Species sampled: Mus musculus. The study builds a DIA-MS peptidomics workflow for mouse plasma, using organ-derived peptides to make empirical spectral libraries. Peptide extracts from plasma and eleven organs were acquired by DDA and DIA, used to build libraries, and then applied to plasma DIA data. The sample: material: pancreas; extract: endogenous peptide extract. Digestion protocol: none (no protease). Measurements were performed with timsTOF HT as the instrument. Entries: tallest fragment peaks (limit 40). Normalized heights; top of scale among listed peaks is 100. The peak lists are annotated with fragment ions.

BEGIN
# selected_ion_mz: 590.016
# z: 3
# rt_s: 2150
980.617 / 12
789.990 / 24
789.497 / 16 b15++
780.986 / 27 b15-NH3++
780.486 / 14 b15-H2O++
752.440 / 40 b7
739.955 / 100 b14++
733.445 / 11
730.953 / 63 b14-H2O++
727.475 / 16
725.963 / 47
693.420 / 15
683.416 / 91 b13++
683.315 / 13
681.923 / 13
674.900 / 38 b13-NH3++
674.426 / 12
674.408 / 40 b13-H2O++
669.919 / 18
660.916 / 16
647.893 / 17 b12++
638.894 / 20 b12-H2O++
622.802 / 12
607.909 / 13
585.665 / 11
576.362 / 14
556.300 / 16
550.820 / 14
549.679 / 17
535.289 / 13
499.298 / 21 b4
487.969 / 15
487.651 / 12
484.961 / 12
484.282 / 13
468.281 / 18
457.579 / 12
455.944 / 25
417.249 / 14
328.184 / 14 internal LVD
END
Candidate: QTLRPGVKLTLSALVDG (fairly confident, 90%)
Mods: none
Calculated monoisotopic mass: 1767.0254 Da
Explained intensity: 54%
Backbone bonds with an ion: 6 of 16
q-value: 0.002
Neutral mass: 1767.026 Da
Order not fixed by the main ion series: Q1-R4, P5-V7, K8-S12, D16-G17